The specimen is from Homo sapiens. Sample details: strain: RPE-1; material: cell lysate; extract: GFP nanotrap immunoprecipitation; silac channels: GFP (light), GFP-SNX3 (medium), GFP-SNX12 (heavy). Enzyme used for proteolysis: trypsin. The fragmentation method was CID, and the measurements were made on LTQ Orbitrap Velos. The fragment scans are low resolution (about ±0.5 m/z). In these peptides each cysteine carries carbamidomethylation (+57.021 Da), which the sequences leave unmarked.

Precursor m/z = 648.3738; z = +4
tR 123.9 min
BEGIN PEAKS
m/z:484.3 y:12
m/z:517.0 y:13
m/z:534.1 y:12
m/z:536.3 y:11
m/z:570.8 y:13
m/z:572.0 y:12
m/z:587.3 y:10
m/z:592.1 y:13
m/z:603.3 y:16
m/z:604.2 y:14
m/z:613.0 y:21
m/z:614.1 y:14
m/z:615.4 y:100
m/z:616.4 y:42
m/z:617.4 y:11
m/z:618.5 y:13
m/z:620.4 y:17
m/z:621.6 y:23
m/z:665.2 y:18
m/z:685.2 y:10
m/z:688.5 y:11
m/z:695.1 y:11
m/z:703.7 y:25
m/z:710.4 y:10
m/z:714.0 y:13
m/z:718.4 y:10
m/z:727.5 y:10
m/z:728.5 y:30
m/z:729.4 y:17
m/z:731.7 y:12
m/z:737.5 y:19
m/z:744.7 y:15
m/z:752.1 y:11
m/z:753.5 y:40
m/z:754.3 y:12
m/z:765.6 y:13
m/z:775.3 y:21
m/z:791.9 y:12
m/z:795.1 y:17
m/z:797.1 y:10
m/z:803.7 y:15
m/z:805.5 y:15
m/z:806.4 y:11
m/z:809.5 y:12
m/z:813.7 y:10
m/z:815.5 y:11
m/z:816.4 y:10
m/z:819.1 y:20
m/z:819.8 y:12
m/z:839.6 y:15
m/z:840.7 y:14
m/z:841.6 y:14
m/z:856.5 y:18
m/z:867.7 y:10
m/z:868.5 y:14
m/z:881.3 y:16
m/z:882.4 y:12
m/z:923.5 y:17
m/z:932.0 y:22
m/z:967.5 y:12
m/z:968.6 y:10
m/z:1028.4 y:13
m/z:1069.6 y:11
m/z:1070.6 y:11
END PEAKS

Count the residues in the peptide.
A total of 22 residues.

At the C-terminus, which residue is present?
Lysine, written K.

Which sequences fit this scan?
K(+8.01)DSLSVNEFK(+8.01)ELVTQQLPHLLK(+8.01) [99%]

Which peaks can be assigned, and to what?
615.4 y5, 616.4 y5 13C, 753.5 b13 2+, 728.5 y6, 932.0 b16 2+, 856.5 y7, 729.4 y6 13C, 881.3 b8, 714.0 y12 2+ or y18 3+